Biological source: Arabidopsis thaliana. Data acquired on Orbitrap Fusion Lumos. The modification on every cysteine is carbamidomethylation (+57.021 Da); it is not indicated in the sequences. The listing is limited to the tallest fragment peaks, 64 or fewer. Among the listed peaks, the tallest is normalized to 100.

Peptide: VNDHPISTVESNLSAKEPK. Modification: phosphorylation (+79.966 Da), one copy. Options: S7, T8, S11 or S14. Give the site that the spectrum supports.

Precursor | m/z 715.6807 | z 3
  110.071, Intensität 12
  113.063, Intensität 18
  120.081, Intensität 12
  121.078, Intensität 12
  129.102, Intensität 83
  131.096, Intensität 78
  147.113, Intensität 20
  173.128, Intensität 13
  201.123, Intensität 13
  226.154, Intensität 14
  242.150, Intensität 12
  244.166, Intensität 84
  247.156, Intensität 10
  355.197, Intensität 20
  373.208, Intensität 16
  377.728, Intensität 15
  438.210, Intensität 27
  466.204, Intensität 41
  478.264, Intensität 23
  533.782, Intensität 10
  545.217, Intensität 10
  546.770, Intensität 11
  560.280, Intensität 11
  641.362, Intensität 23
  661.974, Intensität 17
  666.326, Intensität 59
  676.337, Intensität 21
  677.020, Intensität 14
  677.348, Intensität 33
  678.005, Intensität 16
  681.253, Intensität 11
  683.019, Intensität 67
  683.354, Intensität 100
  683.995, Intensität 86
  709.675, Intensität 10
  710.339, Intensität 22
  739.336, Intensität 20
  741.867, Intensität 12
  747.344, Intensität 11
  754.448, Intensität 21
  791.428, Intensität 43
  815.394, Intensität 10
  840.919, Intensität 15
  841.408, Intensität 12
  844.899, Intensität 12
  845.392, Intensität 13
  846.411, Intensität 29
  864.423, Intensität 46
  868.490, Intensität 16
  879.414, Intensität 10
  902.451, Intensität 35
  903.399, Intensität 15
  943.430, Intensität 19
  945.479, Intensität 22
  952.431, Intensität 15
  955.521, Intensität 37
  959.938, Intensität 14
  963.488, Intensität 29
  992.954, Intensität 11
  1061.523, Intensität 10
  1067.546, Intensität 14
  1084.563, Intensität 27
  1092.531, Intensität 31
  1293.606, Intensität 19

Site = S14; peptide = VNDHPISTVESNLS(ph)AKEPK. On the basis of y6 at 739.336 and b12 at 1293.606, the site that fits is S14, not S11. S14 fits b8 at 864.423, b9 at 963.488 and b10 at 1092.531; the alternative, T8, fails to. Ion(s) b8 at 864.423, b9 at 963.488 and b10 at 1092.531: match for S14, no match for S7.

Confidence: 99%
Peak labels: imm(H) at 110.071; y1-H2O at 129.102; y1 at 147.113; internal IS-CO at 173.128; internal IS at 201.123; y2-H2O at 226.154; y4-H2O(2+) at 242.150; y2 at 244.166; y3-H2O at 355.197; y3 at 373.208; y7-H3PO4(2+) at 377.728; a4 at 438.210; b4 at 466.204; y9-H3PO4(2+) at 478.264; b10(2+) at 546.770; y6-H3PO4 at 641.362; b6 at 676.337; parent-H3PO4(3+) at 683.019; parent-H3PO4(3+) iso1 at 683.354; parent-H2O(3+) at 709.675; y6 at 739.336; y7-H3PO4 at 754.448; y15-H3PO4(2+) at 791.428; b8-H2O at 846.411; b8 at 864.423; y8-H3PO4 at 868.490; b17-H3PO4(2+) at 902.451; b9-H2O at 945.479; y9-H3PO4 at 955.521; b9 at 963.488; y10-H3PO4 at 1084.563; b10 at 1092.531; b12 at 1293.606